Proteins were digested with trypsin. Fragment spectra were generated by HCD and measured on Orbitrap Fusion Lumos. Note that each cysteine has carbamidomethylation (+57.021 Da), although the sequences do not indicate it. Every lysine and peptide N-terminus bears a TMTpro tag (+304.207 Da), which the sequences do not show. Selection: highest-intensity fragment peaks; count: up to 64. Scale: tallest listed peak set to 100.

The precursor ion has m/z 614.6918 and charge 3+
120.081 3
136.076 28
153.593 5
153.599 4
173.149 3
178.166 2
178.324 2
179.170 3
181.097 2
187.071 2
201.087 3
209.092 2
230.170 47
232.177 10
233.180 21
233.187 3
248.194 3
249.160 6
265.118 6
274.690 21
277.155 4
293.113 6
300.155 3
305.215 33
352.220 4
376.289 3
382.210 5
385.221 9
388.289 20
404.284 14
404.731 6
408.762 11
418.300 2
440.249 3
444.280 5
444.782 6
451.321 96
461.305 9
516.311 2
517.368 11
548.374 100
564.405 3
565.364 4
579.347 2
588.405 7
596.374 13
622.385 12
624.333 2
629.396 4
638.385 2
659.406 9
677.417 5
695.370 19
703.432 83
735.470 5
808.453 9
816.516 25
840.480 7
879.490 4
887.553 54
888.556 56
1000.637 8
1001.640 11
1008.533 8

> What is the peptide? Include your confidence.
DFGAIAEVIGNK (confident)

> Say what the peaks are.
451.321  y1
305.215  whole tag
695.370  b4
622.385  y3
808.453  b5
1008.533  b7
735.470  y4
565.364  y2
879.490  b6
120.081  imm(F)
624.333  b3
638.385  y10^2
Looks chimeric with: VLADLAIYEPK (3+, m/z 614.04): b2 517.368, y2 548.374, b3 588.405, y3 677.417, b4 703.432, b5 816.516, y4 840.480, b6 887.553, b7 1000.637